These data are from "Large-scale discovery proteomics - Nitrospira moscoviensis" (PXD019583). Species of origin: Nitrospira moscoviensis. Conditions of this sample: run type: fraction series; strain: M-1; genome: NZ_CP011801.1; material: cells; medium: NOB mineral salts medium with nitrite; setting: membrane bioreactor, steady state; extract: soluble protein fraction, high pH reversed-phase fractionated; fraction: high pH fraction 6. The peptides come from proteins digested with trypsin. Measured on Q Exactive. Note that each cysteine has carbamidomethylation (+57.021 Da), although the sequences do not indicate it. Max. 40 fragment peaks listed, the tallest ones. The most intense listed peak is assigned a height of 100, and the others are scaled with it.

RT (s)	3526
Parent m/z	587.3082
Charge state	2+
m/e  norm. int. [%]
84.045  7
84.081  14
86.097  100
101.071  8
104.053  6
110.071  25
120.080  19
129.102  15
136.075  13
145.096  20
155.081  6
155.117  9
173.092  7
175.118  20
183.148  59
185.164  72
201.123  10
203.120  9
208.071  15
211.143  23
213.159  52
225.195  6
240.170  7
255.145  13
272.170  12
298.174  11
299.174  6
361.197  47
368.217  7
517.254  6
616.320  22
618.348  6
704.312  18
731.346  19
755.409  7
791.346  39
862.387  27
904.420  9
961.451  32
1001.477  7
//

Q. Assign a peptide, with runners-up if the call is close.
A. IVVMDVNMPR, 0.99

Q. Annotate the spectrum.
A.
86.097	immonium L/I
104.053	immonium M
175.118	y1
185.164	a2
213.159	b2
255.145	y2-17
272.170	y2
517.254	y4
616.320	y5
731.346	y6
862.387	y7
961.451	y8

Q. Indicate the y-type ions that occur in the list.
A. y1, y2, y4, y5, y6, y7 and y8.

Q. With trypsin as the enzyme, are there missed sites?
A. There are none.

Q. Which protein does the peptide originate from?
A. Nitrogen regulation protein B (NITMOv2_3261, A0A0K2GFC7), residues 476 to 485.